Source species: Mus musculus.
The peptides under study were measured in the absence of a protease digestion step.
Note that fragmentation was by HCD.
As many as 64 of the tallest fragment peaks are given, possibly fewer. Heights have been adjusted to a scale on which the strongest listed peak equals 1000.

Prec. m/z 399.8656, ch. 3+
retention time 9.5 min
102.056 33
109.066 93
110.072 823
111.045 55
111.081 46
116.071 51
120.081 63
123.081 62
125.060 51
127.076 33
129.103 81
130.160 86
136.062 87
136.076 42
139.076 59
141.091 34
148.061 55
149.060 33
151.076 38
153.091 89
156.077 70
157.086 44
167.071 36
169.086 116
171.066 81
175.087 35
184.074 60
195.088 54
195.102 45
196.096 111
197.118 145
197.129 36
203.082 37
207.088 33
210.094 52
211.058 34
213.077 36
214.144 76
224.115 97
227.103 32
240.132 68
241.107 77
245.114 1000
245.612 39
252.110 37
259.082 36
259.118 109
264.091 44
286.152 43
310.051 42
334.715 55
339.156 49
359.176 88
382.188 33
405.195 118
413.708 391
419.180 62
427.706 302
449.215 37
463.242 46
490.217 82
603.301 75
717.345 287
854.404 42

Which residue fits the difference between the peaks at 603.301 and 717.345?
Measured gap 114.044 versus residue mass 114.043: a match to asparagine (N).

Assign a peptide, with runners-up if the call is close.
HGSHAINHVPE 99%

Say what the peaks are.
102.06 imm. E | 110.07 imm. H | 148.06 y1 | 195.09 b2 | 197.13 int VP | 210.09 b4(2+) | 224.12 int NH-28 | 227.10 y2-18 | 245.11 y2 | 245.61 b5(2+) | 252.11 int NH | 359.18 b7(2+) | 419.18 b4 | 427.71 b8(2+) | 490.22 b5 | 603.30 b6 | 717.35 b7 | 854.40 b8